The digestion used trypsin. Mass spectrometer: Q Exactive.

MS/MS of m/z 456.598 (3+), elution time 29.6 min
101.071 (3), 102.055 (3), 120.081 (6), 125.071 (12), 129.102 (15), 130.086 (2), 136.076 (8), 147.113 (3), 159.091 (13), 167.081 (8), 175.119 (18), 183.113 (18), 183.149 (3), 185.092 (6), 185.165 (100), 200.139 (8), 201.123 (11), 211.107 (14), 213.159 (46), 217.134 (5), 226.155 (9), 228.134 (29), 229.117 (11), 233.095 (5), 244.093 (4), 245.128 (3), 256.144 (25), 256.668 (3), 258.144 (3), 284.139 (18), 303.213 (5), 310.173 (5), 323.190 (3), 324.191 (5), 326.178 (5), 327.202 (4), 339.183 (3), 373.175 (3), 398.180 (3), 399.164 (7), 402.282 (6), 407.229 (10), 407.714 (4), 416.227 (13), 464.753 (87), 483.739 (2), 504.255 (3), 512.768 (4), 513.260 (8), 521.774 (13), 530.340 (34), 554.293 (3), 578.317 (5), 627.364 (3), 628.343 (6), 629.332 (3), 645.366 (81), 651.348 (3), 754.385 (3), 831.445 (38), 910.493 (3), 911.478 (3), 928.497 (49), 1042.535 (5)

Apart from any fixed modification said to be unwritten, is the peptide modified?
The answer is no.

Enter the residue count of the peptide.
Length: 11 residues.

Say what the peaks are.
101.071 [immonium Q], 159.091 [immonium W], 175.119 [y1], 185.165 [a2], 200.139 [internal-LN-CO], 213.159 [b2], 228.134 [internal-LN], 244.093 [internal-DQ], 256.144 [internal-PW-CO], 284.139 [internal-PW], 303.213 [y2], 323.190 [y5++], 327.202 [internal-VLN], 398.180 [internal-NPW], 399.164 [internal-PWD], 402.282 [y3], 407.714 [y6-NH3++], 416.227 [y6++], 464.753 [y7++], 512.768 [y8-H2O++], 513.260 [y8-NH3++], 521.774 [y8++], 530.340 [y4], 578.317 [y9++], 628.343 [y5-NH3], 645.366 [y5], 754.385 [internal-PWDQVK], 831.445 [y6], 910.493 [y7-H2O], 911.478 [y7-NH3], 928.497 [y7], 1042.535 [y8]

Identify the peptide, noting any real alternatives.
IVLNPWDQVKR
Estimated probability: 99%